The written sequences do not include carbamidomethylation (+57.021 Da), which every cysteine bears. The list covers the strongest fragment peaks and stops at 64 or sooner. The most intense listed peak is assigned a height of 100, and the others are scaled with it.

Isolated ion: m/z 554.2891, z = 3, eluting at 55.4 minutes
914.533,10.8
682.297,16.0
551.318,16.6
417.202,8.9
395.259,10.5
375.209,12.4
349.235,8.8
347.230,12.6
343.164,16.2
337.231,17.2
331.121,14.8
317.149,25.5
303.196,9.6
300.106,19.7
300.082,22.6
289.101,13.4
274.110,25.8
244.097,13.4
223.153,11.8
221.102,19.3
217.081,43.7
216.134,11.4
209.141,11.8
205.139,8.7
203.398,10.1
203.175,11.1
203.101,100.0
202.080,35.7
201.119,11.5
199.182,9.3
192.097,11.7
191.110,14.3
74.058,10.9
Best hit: TTDSNEVHILGFSIK - 65%
Measured neutral mass: 1659.845 Da
Ion assignments:
  203.101 b2
  343.164 internal-NEV
  347.230 y3
  551.318 y5
  914.533 y8

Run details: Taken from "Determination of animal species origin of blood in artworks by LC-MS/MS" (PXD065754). The protease here was trypsin. Mass spectrometer used: timsTOF HT.